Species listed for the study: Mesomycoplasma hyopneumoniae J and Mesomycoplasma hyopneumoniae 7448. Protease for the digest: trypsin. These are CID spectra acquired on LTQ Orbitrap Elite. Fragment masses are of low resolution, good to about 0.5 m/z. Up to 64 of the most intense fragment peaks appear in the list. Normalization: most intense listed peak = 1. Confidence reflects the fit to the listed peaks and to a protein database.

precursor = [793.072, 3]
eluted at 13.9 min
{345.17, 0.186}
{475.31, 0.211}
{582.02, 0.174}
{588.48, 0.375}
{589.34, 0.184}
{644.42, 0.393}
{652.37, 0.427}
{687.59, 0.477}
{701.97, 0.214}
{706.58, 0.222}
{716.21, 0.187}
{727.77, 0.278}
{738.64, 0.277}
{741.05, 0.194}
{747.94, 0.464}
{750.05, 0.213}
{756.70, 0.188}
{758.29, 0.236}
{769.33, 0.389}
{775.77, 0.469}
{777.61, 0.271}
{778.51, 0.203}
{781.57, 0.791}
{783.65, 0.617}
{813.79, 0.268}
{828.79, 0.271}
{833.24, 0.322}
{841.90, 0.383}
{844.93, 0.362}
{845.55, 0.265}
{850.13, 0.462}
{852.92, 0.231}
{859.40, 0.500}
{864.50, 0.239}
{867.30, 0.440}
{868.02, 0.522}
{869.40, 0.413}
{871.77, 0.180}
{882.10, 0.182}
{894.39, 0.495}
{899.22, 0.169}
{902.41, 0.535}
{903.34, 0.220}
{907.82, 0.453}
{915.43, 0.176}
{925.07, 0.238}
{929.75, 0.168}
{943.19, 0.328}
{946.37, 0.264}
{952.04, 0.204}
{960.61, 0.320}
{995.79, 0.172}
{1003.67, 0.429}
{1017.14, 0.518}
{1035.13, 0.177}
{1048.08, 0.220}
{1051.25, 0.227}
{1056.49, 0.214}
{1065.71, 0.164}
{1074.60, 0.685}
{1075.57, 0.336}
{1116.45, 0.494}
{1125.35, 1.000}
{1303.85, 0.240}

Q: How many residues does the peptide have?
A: The peptide is 22 residues long.

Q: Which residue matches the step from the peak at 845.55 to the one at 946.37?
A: Gap of 100.82 observed, consistent with residue mass 101.05 for threonine (T).

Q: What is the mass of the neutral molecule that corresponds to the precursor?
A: Neutral mass: 2376.194 Da; formula: (m/z − 1.00728) × 3.

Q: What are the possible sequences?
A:
1. KTDLADNSTKNDATNTVLAQEK (99%)

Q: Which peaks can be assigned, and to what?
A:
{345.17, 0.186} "b3"
{475.31, 0.211} "y4"
{582.02, 0.174} "n/a"
{588.48, 0.375} "y5"
{589.34, 0.184} "y5 isotope"
{644.42, 0.393} "b6"
{652.37, 0.427} "y12++ or b12++"
{687.59, 0.477} "y6"
{701.97, 0.214} "n/a"
{706.58, 0.222} "n/a"
{716.21, 0.187} "n/a"
{727.77, 0.278} "n/a"
{738.64, 0.277} "b14++"
{741.05, 0.194} "n/a"
{747.94, 0.464} "n/a"
{750.05, 0.213} "n/a"
{756.70, 0.188} "n/a"
{758.29, 0.236} "n/a"
{769.33, 0.389} "n/a"
{775.77, 0.469} "n/a"
{777.61, 0.271} "n/a"
{778.51, 0.203} "n/a"
{781.57, 0.791} "n/a"
{783.65, 0.617} "n/a"
{813.79, 0.268} "n/a"
{828.79, 0.271} "n/a"
{833.24, 0.322} "n/a"
{841.90, 0.383} "n/a"
{844.93, 0.362} "n/a"
{845.55, 0.265} "b8"
{850.13, 0.462} "n/a"
{852.92, 0.231} "n/a"
{859.40, 0.500} "n/a"
{864.50, 0.239} "n/a"
{867.30, 0.440} "y16++"
{868.02, 0.522} "n/a"
{869.40, 0.413} "n/a"
{871.77, 0.180} "n/a"
{882.10, 0.182} "n/a"
{894.39, 0.495} "n/a"
{899.22, 0.169} "n/a"
{902.41, 0.535} "y8"
{903.34, 0.220} "y8 isotope"
{907.82, 0.453} "n/a"
{915.43, 0.176} "n/a"
{925.07, 0.238} "y17++"
{929.75, 0.168} "n/a"
{943.19, 0.328} "n/a"
{946.37, 0.264} "b9"
{952.04, 0.204} "n/a"
{960.61, 0.320} "y18++"
{995.79, 0.172} "n/a"
{1003.67, 0.429} "y9"
{1017.14, 0.518} "y19++"
{1035.13, 0.177} "n/a"
{1048.08, 0.220} "n/a"
{1051.25, 0.227} "n/a"
{1056.49, 0.214} "n/a"
{1065.71, 0.164} "y20-H2O++"
{1074.60, 0.685} "n/a"
{1075.57, 0.336} "n/a"
{1116.45, 0.494} "b21++"
{1125.35, 1.000} "y21++"
{1303.85, 0.240} "y12 or b12"

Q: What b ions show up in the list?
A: b3, b6, b8, b9, b14 and b21.